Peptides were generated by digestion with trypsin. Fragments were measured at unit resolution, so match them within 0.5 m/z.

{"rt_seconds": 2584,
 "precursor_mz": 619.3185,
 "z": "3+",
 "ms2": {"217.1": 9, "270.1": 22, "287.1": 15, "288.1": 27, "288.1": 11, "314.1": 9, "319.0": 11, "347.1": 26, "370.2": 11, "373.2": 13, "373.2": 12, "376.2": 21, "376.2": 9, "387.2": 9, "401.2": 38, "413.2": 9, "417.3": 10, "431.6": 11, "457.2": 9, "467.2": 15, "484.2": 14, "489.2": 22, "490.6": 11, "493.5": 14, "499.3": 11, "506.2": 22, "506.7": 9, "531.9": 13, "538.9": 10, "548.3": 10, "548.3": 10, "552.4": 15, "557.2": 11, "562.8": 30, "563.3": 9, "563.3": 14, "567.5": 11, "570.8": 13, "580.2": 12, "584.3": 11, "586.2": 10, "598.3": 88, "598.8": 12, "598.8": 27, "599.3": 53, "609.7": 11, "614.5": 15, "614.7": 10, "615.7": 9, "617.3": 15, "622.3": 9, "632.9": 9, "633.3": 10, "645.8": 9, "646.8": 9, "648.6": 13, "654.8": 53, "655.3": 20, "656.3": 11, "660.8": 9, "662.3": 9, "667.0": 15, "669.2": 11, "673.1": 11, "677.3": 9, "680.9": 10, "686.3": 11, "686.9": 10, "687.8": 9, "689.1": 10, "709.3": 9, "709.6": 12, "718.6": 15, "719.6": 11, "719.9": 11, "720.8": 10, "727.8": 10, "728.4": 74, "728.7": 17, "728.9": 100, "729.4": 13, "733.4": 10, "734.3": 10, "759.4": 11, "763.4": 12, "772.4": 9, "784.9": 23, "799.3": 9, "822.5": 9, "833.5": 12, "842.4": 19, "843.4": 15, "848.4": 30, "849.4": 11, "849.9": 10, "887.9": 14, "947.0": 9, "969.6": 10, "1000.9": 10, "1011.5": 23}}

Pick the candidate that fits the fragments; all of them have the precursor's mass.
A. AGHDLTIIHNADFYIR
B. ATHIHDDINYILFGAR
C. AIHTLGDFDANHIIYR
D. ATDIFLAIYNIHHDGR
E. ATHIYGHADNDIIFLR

D, which is ATDIFLAIYNIHHDGR. Matching b and y ions: 3 for A, 3 for B, 2 for C, 16 for D and 9 for E.

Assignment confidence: secure
Explained peaks: 347.1 y3, 484.2 y4, 734.3 y6, 848.4 y7, 1011.5 y8, 506.2 y8²⁺, 562.8 y9²⁺, 598.3 y10²⁺, 654.8 y11²⁺, 728.9 y12²⁺, 784.9 y13²⁺, 842.4 y14²⁺, 288.1 b3, 401.2 b4, 548.3 b5, 686.9 b12²⁺, 467.2 y4-NH3, 270.1 b3-H2O, 849.4 y7 isotope